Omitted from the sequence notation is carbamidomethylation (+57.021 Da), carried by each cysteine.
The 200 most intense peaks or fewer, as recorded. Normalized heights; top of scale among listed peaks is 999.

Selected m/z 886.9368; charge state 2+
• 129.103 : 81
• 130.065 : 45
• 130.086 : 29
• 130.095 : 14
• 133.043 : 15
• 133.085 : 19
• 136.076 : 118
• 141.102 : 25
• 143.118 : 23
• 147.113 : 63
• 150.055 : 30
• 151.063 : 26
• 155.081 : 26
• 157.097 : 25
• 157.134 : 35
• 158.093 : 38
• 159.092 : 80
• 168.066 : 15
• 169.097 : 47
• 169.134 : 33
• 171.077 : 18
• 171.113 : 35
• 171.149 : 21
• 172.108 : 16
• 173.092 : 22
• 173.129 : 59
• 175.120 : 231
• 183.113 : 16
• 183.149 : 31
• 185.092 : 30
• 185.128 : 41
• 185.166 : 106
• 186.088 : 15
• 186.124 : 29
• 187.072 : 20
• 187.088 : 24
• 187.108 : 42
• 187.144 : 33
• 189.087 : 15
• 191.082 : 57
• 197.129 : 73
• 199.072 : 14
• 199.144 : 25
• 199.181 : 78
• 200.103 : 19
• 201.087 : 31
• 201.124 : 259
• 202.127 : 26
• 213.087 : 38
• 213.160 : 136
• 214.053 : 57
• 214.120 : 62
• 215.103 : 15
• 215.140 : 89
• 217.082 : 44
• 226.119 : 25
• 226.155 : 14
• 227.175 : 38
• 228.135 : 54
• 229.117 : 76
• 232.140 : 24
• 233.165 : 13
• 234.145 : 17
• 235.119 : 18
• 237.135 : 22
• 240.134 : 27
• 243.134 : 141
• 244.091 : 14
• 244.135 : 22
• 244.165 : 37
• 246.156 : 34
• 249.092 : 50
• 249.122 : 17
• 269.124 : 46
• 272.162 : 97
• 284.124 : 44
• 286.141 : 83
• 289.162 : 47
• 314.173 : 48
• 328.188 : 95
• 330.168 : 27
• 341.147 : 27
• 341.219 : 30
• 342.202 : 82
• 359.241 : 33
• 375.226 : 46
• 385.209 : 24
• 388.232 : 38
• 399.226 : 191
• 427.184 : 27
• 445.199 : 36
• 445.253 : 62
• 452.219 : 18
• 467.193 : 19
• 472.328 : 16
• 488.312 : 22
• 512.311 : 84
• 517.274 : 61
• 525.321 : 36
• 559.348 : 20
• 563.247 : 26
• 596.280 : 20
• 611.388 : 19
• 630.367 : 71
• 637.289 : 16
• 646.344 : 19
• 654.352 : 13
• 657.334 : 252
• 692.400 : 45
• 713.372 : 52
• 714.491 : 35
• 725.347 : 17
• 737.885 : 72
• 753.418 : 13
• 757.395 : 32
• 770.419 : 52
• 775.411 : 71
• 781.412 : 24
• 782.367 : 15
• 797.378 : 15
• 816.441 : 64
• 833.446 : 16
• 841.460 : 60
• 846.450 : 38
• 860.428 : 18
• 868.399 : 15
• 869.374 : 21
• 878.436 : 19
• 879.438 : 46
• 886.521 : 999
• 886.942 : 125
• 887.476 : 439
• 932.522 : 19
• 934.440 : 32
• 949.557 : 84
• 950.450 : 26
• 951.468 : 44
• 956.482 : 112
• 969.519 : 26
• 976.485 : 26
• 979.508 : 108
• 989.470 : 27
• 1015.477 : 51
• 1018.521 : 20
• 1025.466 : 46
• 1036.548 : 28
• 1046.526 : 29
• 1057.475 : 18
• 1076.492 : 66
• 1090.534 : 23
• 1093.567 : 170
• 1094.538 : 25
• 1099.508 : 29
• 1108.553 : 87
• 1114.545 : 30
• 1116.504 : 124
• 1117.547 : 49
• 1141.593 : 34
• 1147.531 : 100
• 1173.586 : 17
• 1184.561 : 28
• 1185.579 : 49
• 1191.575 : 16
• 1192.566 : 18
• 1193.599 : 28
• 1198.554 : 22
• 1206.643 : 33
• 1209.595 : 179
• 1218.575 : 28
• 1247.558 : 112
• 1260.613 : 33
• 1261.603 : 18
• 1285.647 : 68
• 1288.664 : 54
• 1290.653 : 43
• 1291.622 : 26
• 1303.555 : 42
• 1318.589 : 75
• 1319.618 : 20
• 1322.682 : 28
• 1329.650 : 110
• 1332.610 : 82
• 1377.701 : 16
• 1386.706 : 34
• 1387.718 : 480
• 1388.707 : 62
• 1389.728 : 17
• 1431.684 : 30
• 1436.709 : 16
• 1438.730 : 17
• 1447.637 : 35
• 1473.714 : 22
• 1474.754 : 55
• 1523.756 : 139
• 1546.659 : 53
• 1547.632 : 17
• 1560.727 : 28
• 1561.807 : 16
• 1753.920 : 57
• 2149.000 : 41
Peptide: VLLEAMCDALPDAQAR
Probability: 99%
Modifications: only the fixed ones | Elemental formula: C74H125N21O25S2 | Mass error: -0.4 ppm | Share of listed intensity explained: 13% | Cleavages seen: 11 of 15 | Organism: Streptomyces rimosus
Assignments:
133.04 immonium C(cam)
158.09 y1-NH3
175.12 y1
185.17 a2
213.16 b2
246.16 y2
445.25 y4
657.33 y6
770.42 y7
841.46 y8
886.94 precursor++
956.48 y9
1247.56 y11
1318.59 y12
1447.64 y13
1560.73 y14

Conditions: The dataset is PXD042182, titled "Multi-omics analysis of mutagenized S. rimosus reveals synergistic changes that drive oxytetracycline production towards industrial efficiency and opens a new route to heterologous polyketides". Sample organism: Streptomyces rimosus subsp. rimosus. Sample details: material: cells. Digestion of the proteins employed trypsin. Acquisition was done on Q Exactive HF. The software merged each recognised isotope cluster into one peak at charge 1.